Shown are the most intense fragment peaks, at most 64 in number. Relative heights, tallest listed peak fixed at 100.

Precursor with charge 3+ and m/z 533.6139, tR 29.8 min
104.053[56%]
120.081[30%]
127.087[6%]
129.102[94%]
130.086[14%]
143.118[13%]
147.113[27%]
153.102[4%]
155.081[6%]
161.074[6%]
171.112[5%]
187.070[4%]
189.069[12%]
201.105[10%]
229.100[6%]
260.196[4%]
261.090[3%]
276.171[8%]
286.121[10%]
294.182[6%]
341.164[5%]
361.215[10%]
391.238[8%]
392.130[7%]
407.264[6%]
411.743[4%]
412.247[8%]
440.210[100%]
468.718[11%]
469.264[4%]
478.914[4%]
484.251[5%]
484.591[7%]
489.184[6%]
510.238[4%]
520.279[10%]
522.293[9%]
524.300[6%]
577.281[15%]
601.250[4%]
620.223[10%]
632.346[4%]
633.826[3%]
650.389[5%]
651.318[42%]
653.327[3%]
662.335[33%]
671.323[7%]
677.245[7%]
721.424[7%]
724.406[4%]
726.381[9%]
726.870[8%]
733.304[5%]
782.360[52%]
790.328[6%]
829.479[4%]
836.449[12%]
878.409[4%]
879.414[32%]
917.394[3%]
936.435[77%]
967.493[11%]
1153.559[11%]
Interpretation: FKGLGEMDAKDLFK
Estimated probability: 0.99
Competing matches: none close
Precursor mass error: +1.5 ppm | Explained intensity: 43% | Bond coverage: 12 of 13 | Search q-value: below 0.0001 | From protein: DNA gyrase subunit B (gyrB, B2URM5) | Position in protein: 785-798 | Observed mass: 1597.820 Da | Order taken from the database: G5-E6
Peaks accounted for: {"104.053": "imm(M)", "120.081": "imm(F)", "129.102": "y1-H2O+", "130.086": "y1-NH3+", "147.113": "y1+", "276.171": "b2+", "294.182": "y2+", "361.215": "y6++", "407.264": "y3+", "484.251": "y8++", "484.591": "y13+++", "522.293": "y4+", "577.281": "y10++", "632.346": "b6+", "633.826": "y11++", "650.389": "y5+", "653.327": "b12++", "662.335": "y12++", "721.424": "y6+", "726.381": "y13++", "726.870": "b13++", "836.449": "y7+", "878.409": "b8+", "967.493": "y8+", "1153.559": "y10+"}
Probably mixed in: MGPMMEMIK, charge 2, m/z 534.24; its peaks: b2+ 189.069, y2+ 260.196, b3+ 286.121, y3+ 391.238, y4+ 520.279, y5+ 651.318, b6+ 677.245, y6+ 782.360, y7+ 879.414, y8+ 936.435

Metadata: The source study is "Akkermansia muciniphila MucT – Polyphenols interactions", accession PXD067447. Biological source: Akkermansia muciniphila ATCC BAA-835. Recorded for this sample: strain: MucT (ATCC BAA-835); material: cells; medium: basal medium; treatment: vehicle control; time: 21 h. Digestion enzyme: trypsin. Instrument: Orbitrap Exploris 480; fragmentation: HCD.